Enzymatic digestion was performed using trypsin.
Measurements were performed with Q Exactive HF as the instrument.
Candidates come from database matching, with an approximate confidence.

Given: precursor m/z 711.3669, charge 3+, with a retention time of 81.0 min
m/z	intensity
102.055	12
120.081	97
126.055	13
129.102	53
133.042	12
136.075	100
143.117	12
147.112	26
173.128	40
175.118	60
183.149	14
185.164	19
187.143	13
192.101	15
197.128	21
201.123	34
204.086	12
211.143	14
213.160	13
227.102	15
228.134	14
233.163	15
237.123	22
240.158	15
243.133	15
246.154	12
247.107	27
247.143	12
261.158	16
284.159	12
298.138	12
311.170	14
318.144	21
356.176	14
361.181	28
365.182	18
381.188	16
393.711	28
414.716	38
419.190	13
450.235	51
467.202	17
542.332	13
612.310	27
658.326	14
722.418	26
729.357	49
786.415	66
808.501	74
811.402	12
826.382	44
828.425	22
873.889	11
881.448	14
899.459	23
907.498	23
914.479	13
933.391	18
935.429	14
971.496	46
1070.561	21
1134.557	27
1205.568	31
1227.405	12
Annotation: 136.08 = Y immonium; 786.42 = y7; 129.10 = y1-H2O; 729.36 = b7; 971.50 = y10; 393.71 = y7++; 1134.56 = y11; 147.11 = y1; 722.42 = y7-CH4SO; 899.46 = b9; 907.50 = y10-CH4SO; 828.43 = b8; 1070.56 = y11-CH4SO; 881.45 = b9-H2O; 914.48 = y9; 542.33 = y5; 811.40 = b8-NH3
Leading candidate: QM[+15.9949]PGVTVVAVYGGAPM[+15.9949]GPQLK, probability 90%
Modified residues: oxidation on M2 and oxidation on M16 | Calculated mass: 2131.0806 Da | Matched intensity: 35% | Neutral mass: 2131.079 Da | Order not shown by the fragments: Q1-V7, G13-A14, P15-M16, G17-L20